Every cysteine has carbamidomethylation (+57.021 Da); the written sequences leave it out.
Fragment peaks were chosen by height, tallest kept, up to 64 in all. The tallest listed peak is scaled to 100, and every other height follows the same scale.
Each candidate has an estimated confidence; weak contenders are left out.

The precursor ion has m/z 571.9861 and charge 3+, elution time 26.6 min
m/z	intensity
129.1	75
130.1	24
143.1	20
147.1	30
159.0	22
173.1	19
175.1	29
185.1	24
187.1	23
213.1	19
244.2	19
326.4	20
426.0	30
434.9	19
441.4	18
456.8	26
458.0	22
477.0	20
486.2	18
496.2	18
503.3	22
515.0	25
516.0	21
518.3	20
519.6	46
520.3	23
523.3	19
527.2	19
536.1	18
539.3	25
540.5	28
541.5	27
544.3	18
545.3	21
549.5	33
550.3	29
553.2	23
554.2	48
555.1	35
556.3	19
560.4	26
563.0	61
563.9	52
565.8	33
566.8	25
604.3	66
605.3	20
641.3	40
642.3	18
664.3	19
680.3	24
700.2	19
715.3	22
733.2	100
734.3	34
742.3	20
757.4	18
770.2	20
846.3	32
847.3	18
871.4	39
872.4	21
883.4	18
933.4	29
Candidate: KKTGPPATSLETADAVK - almost certain
Mods: none
Formula: C74H128N20O26
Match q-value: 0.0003
Protein's organism: Exaiptasia diaphana
Residues whose order the peaks leave open: T3-P6, A13-D14, A15-V16
Ion assignments:
129.1	75	b2 2+
130.1	24	?
143.1	20	?
147.1	30	y1
159.0	22	y3 2+
173.1	19	?
175.1	29	?
185.1	24	?
187.1	23	?
213.1	19	?
244.2	19	?
326.4	20	?
426.0	30	?
434.9	19	b9 2+
441.4	18	?
456.8	26	?
458.0	22	?
477.0	20	?
486.2	18	y5-NH3
496.2	18	?
503.3	22	y5
515.0	25	?
516.0	21	?
518.3	20	?
519.6	46	?
520.3	23	?
523.3	19	?
527.2	19	?
536.1	18	?
539.3	25	?
540.5	28	?
541.5	27	?
544.3	18	?
545.3	21	?
549.5	33	?
550.3	29	?
553.2	23	y11 2+
554.2	48	?
555.1	35	?
556.3	19	?
560.4	26	?
563.0	61	?
563.9	52	?
565.8	33	?
566.8	25	?
604.3	66	y6
605.3	20	y6 13C
641.3	40	?
642.3	18	?
664.3	19	?
680.3	24	b7
700.2	19	?
715.3	22	y7-H2O
733.2	100	y7
734.3	34	y7 13C
742.3	20	?
757.4	18	?
770.2	20	?
846.3	32	y8
847.3	18	y8 13C
871.4	39	?
872.4	21	?
883.4	18	?
933.4	29	y9

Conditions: The sample originates from Exaiptasia diaphana. Sample details: material: host tissue fraction (symbionts removed). Protease used: trypsin. Spectra were recorded on Orbitrap Fusion Lumos using HCD fragmentation. Fragment m/z values are accurate only to about 0.5.